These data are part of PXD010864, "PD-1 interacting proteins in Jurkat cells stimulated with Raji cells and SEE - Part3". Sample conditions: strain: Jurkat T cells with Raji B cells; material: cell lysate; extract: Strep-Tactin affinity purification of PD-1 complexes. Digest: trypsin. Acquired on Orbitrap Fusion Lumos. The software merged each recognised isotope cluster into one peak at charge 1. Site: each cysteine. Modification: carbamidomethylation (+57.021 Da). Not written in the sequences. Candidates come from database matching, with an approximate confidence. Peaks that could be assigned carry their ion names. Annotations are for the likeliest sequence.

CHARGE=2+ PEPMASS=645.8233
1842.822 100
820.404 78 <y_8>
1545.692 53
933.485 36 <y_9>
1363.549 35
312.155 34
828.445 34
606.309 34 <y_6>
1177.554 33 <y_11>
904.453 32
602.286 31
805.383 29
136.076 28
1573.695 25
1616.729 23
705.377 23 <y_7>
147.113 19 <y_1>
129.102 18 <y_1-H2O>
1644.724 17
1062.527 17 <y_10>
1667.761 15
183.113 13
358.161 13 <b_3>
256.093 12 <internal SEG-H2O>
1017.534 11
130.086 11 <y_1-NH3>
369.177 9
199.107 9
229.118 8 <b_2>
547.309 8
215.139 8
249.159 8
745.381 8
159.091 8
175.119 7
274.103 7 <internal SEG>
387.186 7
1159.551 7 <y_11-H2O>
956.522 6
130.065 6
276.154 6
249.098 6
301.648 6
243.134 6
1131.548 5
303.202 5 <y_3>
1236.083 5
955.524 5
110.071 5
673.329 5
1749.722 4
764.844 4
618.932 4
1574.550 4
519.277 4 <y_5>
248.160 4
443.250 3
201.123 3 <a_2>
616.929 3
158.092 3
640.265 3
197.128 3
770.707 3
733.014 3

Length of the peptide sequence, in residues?
The peptide has 12 residues.

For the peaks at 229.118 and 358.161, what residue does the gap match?
With a residue mass of 129.043, glutamate (E) matches the gap of 129.043.

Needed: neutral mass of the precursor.
Subtract 1.00728 from the m/z and multiply the result by 2: 1289.632 Da.

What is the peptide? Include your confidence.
{"LS[Formyl]EIDVSSEGVK": "high, 90%"}

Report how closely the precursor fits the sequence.
theoretical_mz=645.8248; error=-2.3 ppm.

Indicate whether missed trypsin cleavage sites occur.
No.